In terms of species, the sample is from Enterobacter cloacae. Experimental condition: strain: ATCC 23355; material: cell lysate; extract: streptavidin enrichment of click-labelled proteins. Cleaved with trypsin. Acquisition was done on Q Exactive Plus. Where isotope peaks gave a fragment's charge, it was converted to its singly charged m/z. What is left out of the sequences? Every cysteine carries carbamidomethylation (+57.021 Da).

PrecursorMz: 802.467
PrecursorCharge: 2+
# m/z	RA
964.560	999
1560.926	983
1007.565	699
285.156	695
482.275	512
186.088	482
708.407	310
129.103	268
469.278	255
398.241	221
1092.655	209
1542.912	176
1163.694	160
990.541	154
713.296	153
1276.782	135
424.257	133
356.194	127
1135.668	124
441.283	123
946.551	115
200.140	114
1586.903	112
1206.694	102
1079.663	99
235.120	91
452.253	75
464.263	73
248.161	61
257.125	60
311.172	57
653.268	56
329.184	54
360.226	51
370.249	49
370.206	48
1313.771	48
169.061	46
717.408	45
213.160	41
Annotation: 248.16 [y2 +TK] | 482.28 [y4 +PH] | 1007.57 [y9] | 1135.67 [y10 +K] | 1206.69 [y11 +A] | 186.09 [b2 +GQ] | 285.16 [b3 +V] | 398.24 [b4 +L] | 469.28 [b5 +A] | 129.10 [y1-H2O] | 464.26 [y4-H2O] | 990.54 [y9-NH3] | 169.06 [b2-NH3] | 452.25 [b5-NH3] | 370.25 [a4] | 441.28 [a5] | 200.14 [int AK] | 213.16 [int VL] | 235.12 [int PH] | 370.21 [int KPGS]
Hits:
* GQVLAKPGSIK[Carbamyl]PHTK	0.55
* GQVLAK[Carbamyl]PGSIKPHTK	0.30
These differ only in where the modification sits.
Neutral mass: 1602.919 Da